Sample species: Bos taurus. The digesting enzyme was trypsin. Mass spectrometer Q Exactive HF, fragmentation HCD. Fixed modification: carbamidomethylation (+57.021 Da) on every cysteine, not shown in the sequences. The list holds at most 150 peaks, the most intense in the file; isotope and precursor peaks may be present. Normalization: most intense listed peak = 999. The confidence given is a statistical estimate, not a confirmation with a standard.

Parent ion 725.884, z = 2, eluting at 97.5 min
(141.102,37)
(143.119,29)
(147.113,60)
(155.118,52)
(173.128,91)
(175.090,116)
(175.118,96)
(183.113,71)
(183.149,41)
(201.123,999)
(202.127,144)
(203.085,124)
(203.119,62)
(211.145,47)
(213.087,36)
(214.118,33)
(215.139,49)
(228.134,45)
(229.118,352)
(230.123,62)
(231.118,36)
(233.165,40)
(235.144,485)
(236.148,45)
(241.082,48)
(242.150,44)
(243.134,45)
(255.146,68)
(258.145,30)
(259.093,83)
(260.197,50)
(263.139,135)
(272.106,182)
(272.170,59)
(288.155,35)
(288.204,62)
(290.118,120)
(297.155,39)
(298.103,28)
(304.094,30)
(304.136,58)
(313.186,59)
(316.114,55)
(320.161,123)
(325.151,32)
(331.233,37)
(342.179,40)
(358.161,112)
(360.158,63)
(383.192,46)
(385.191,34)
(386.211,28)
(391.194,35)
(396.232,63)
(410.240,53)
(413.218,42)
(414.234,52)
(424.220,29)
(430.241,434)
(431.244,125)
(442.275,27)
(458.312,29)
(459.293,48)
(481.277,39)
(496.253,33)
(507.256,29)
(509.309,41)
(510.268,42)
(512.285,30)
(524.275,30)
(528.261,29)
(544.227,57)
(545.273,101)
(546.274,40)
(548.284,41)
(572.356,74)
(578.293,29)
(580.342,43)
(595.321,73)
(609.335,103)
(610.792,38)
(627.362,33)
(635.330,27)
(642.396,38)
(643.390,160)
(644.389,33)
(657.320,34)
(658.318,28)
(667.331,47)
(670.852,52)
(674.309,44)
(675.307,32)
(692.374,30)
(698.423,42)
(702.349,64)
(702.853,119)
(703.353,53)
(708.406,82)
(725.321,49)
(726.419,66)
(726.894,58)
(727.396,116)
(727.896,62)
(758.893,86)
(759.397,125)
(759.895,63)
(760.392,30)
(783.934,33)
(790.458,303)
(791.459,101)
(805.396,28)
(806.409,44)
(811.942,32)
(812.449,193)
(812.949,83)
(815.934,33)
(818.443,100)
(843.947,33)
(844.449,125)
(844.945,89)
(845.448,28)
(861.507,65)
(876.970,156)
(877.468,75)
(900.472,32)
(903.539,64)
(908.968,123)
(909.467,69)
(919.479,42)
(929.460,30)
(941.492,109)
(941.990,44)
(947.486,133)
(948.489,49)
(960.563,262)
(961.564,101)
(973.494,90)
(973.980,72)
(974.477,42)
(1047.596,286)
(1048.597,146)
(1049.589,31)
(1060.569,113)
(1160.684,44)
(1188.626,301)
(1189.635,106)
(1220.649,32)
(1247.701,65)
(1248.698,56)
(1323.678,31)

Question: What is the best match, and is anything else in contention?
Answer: YVGALEDMLQALK
How sure: 99%

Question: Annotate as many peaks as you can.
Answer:
235.144	a2
1188.626	y11
263.139	b2
947.486	y8
320.161	b3
1060.569	y9
1189.635	y11 iso1
818.443	y7
147.113	y1
260.197	y2
948.489	y8 iso1
459.293	y4
236.148	a2 iso1
331.233	y3
391.194	b4